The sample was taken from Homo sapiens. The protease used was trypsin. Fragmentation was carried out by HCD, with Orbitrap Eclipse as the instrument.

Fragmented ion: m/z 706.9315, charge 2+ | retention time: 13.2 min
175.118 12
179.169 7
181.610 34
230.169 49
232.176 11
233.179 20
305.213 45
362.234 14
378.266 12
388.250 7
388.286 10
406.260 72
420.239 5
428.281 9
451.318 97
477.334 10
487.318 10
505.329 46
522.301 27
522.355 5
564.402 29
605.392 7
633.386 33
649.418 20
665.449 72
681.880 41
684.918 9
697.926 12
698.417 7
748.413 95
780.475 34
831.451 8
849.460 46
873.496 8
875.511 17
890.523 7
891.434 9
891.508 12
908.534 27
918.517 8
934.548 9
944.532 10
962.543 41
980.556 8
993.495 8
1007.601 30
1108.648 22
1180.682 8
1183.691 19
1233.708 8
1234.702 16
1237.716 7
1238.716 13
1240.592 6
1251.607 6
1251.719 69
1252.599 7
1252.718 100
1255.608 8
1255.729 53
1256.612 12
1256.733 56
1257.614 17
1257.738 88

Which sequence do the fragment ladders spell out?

Given a precursor m/z of 706.9315 and a charge of 2+, the neutral mass equals 1411.848 Da.

y-ion ladder, read starting at the C-terminus, from H2O plus a proton (19.018):
y1 451.318: +432.300 = K(+304.21)
y2 564.402: +113.084 = L/I
y3 665.449: +101.047 = T
y4 780.475: +115.026 = D
y5 908.534: +128.059 = Q
y6 1007.601: +99.067 = V
The gap from the last y ion to the whole peptide (MH+) is 405.25, which corresponds to T with the terminal +304.21

b ions: N-terminus first, starting mass one proton (1.007):
b1 406.260: +405.253 = T with the terminal +304.21
b2 505.329: +99.069 = V
b3 633.386: +128.057 = Q
b4 748.413: +115.027 = D
b5 849.460: +101.047 = T
b6 962.543: +113.083 = L/I
Step from the last b ion to MH+ less water: 432.30 = K(+304.21)

The peptide assignment is [TMTpro]-TVQDTLK[TMTpro], for which the calculated mass is 1411.853 Da. The steps do not tell L from I, so the letters chosen there are not shown by the ladders.

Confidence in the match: 99%
Peak assignments: 451.318 y1 +K[TMTpro], 564.402 y2 +L, 665.449 y3 +T, 780.475 y4 +D, 908.534 y5 +Q, 1007.601 y6 +V, 406.260 b1 +[TMTpro]-T, 505.329 b2 +V, 633.386 b3 +Q, 748.413 b4 +D, 849.460 b5 +T, 962.543 b6 +L, 890.523 y5-H2O, 891.508 y5-NH3, 487.318 b2-H2O, 831.451 b5-H2O, 944.532 b6-H2O, 378.266 a1, 477.334 a2, 605.392 a3, 934.548 a6, 697.926 prec-H2O^2+, 698.417 prec-NH3^2+, 305.213 tag ion